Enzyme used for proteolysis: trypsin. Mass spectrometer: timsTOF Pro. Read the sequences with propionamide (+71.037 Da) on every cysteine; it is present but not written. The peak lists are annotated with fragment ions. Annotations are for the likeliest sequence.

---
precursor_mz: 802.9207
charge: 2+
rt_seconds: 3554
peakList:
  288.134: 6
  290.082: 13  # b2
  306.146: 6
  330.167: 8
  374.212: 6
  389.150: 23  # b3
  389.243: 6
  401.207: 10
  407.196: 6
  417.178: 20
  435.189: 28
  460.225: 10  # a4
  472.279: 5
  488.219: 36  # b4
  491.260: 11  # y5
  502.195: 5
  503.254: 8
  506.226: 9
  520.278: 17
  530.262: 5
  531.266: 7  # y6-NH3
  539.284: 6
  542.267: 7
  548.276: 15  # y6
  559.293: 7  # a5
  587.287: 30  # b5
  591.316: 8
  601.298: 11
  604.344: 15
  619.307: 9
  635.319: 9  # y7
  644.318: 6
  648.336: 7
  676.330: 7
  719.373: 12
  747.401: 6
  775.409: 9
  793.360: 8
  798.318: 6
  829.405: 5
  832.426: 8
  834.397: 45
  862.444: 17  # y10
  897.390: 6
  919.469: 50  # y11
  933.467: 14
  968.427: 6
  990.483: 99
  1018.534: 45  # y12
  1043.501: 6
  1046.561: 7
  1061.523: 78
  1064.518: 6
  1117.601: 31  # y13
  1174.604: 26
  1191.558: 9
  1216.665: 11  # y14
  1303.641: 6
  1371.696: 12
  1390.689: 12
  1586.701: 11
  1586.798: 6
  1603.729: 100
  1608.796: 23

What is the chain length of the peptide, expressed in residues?
Length: 17 residues.

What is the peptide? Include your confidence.
  CDVVVVGGGISGMAAAK | 99%

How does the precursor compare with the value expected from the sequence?
Against the calculated m/z of 802.9104, the error is +12.9 ppm.

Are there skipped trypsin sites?
None present.

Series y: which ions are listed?
y5, y6, y7, y10, y11, y12, y13 and y14.